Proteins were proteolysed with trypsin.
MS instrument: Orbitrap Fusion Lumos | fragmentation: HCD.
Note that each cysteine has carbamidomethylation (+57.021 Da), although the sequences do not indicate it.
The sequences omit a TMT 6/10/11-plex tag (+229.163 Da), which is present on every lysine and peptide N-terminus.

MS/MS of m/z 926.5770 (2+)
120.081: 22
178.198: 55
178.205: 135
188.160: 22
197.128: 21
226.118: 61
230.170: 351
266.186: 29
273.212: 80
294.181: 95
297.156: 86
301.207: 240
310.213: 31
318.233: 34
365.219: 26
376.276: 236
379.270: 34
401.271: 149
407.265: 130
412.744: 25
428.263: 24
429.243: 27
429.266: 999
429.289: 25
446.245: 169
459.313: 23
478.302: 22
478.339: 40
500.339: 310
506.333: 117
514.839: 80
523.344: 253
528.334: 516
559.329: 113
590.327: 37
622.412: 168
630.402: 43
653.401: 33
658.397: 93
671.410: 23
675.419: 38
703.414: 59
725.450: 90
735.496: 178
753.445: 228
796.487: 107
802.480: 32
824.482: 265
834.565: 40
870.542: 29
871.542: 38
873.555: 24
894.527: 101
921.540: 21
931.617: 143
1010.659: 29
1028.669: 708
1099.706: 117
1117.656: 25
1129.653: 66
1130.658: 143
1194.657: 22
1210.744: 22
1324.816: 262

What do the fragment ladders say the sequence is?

The precursor is at m/z 926.5770, its charge is 2+, and its neutral mass is 1851.139 Da.

y-ion series, C-terminus onward, starting at 19.018 (water plus a proton):
y1 376.276: +357.258 = K(+229.16)
y2 523.344: +147.068 = F
y3 622.412: +99.068 = V
y4 735.496: +113.084 = L/I
y5 834.565: +99.069 = V
y6 931.617: +97.052 = P
y7 1028.669: +97.052 = P
y8 1099.706: +71.037 = A
y10 1324.816: +225.110 = a gap that may be P + Q (this step gives no order)
Remaining mass between the last y ion and MH+: 527.33 = a gap of unknown composition

b ladder, read from the N-terminal end, beginning with a proton (1.007):
b1 301.207: +300.200 = A with the terminal +229.16
b2 429.266: +128.059 = Q
b3 528.334: +99.068 = V
b5 753.445: +225.111 = a gap that may be P + Q (this step gives no order)
b6 824.482: +71.037 = A
b7 921.540: +97.058 = P
b9 1117.656: +196.116 = a gap that may be P + V (this step gives no order)

These steps get as far as AQV[gap 225.111]APPVLVFK, leaving the gaps open. L stands for leucine or isoleucine, which have the same mass.

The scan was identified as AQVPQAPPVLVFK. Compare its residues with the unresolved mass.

- PQ: calculated 225.111, observed 225.111
The whole peptide comes to 1851.139 Da, against 1851.139 measured.

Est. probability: 0.99
Fragment matches: b2 (429.266) | y7 (1028.669) | b3 (528.334) | intact tag (230.170) | a3 (500.339) | b6 (824.482) | y10 (1324.816) | y2 (523.344) | b1 (301.207) | y1 (376.276) | b5 (753.445) | y4 (735.496) | y3 (622.412) | a2 (401.271) | y6 (931.617) | internal PPVL (407.265) | y8 (1099.706) | internal PPVLV (506.333) | a6 (796.487) | internal PPV (294.181) | a5 (725.450) | internal PQA (297.156) | a1 (273.212) | y7++ (514.839) | internal PQ (226.118) | y5 (834.565) | internal PQAPPV (590.327) | internal PPVLVF (653.401) | internal PVL (310.213) | internal APPV (365.219) | b9 (1117.656) | y9-NH3 (1210.744) | immonium F (120.081) | internal VP (197.128) | b7 (921.540)